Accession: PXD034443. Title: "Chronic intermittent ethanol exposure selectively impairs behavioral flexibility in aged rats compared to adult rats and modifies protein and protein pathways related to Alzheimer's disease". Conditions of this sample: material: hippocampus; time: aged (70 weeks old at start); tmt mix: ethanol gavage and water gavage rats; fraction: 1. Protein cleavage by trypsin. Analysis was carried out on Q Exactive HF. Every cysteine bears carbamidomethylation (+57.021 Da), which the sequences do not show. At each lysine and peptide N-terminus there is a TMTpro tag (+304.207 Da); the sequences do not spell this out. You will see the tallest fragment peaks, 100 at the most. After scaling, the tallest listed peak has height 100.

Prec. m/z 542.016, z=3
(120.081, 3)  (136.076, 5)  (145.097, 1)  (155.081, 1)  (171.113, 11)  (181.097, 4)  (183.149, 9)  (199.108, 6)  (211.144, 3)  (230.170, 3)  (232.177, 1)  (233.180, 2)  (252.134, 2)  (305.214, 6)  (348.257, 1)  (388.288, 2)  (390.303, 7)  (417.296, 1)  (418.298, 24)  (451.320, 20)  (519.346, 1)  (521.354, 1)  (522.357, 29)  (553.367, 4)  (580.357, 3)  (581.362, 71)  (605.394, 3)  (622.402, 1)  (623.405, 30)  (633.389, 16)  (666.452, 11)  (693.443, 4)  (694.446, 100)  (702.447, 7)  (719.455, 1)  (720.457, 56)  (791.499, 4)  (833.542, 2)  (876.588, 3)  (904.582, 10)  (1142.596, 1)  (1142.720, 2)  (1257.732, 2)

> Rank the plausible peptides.
IYIPLPTAK, 0.99

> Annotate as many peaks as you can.
136.076: immonium Y, 171.113: PT-CO internal, 181.097: PT-H2O internal, 183.149: IP-CO internal, 199.108: PT internal, 211.144: IP internal, 305.214: whole tag, 390.303: a1, 418.298: b1, 451.320: y1, 522.357: y2, 553.367: a2, 581.362: b2, 605.394: y3-H2O, 623.405: y3, 666.452: a3, 694.446: b3, 702.447: y4-H2O, 720.457: y4, 791.499: b4, 833.542: y5, 876.588: a5, 904.582: b5

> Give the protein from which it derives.
Katanin p60 ATPase-containing subunit A-like 1 (Katnal1, Q5XIK7), residues 374 to 382.